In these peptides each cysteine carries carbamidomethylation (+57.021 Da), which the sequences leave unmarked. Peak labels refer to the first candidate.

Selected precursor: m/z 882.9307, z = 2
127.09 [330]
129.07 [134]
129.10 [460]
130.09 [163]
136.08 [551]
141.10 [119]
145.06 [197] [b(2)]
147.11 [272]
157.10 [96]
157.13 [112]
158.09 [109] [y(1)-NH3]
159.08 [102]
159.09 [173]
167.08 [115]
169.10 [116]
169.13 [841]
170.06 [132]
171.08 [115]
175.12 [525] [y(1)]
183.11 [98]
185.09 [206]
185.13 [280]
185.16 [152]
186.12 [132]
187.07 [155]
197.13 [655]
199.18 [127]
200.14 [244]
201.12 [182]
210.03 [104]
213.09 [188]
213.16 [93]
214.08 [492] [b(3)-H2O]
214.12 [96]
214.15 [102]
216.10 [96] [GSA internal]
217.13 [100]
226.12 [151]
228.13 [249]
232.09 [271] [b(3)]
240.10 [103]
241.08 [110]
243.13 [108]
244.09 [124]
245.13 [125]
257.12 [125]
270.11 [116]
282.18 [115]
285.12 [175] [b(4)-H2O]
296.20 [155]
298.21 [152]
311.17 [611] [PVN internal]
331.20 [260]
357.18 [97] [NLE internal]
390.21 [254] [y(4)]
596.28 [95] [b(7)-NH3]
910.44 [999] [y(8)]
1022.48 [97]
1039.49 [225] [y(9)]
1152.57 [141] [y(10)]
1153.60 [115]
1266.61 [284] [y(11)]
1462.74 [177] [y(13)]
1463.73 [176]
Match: SGSAPVNLEPFFESAGR (very strong)
Elemental formula: C78H117N21O26 | Theoretical neutral mass: 1763.8479 Da | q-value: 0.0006 | Observed mass: 1763.847 Da | Peptide ends: one end was not made by the enzyme | Residues the ladder does not order: S1-G2, P5-V6, P10-E13, S14-G16

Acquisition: Digestion enzyme: trypsin. Fragmentation: HCD.